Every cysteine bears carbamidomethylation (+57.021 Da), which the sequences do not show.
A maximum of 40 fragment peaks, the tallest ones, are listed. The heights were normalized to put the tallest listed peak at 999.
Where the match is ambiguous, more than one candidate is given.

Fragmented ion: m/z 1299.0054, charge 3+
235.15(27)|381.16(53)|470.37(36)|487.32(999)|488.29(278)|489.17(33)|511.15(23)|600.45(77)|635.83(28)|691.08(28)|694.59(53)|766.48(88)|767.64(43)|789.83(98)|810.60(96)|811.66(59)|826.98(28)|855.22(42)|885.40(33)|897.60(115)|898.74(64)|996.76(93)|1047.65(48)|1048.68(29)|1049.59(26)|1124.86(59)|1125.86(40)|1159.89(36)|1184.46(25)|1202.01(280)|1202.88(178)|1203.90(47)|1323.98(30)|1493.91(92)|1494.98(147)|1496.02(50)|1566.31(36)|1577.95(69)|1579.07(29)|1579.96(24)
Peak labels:
| m/z | ion |
|---|---|
| 487.32 | y5+ |
| 600.45 | y6+ +I |
| 810.60 | y8+ +PL |
| 897.60 | y9+ +S |
| 996.76 | y10+ +V |
| 1124.86 | y11+ +Q |
| 1577.95 | y16+ |
| 789.83 | y16++ |
| 855.22 | y17++ +M |
| 1202.01 | y24++ |
| 235.15 | b2+ +PH |
| 766.48 | b7+ |
| 1047.65 | b10+ +PAI |
| 691.08 | b13++ +LYG |
| 1493.91 | b14+ +L |
| 1159.89 | b22++ |
| 470.37 | y5-NH3+ |
| 488.29 | y5+ isotope |
| 767.64 | b7+ isotope |
| 811.66 | y8+ isotope |
| 898.74 | y9+ isotope |
| 1048.68 | b10+ isotope |
| 1125.86 | y11+ isotope |
| 1579.07 | y16+ isotope |
Assignment: PHTDSDIPAILYGLPPADLAEMPEGAVQVSPLIPGSAR (0.90)
Share of listed intensity explained: 78%
Source protein: Methyltransferase small (Mchl_2551, B7L2A8)
Measured neutral mass: 3893.994 Da

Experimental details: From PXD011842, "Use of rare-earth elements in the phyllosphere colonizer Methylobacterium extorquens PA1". Biological source: Methylorubrum extorquens PA1. The sample: strain: PA1; material: bacterial cells. Digestion enzyme: trypsin. Spectra were recorded on Orbitrap Fusion using HCD fragmentation. Fragment tolerance: 0.5 m/z.